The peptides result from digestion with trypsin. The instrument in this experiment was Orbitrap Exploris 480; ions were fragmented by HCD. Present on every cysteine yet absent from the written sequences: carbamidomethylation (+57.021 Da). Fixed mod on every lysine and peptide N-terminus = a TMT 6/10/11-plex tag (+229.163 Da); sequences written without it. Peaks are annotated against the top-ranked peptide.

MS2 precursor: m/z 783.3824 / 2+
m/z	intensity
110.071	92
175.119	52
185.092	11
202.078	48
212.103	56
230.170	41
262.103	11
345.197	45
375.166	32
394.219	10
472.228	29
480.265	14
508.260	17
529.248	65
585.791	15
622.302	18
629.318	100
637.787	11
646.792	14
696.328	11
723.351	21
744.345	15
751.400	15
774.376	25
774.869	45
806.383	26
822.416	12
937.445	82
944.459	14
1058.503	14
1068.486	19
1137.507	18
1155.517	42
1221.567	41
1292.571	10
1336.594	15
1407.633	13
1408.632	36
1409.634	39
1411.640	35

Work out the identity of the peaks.
- Imm-H, 110.07
- y1, 175.12
- whole tag, 230.17
- b1, 345.20
- y3-NH3, 394.22
- a2, 480.27
- b2, 508.26
- b3, 622.30
- y5, 629.32
- b9-H2O^2, 637.79
- b9^2, 646.79
- b10^2, 696.33
- b4, 723.35
- y6, 744.35
- parent-H2O^2, 774.38
- parent-NH3^2, 774.87
- b5, 822.42
- b6, 937.45
- y8, 944.46
- y9, 1058.50
- b7, 1068.49
- b8-H2O, 1137.51
- b8, 1155.52
- y10, 1221.57
- b9, 1292.57

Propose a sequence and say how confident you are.
DYNTVDMSHVR (prob. 99%)

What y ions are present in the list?
y1, y5, y6, y8, y9 and y10.

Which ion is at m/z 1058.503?
Identity of m/z 1058.503: y9 - the last 9 residues (NTVDMSHVR), charge 1+.

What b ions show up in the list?
b1, b2, b3, b4, b5, b6, b7, b8, b9 and b10.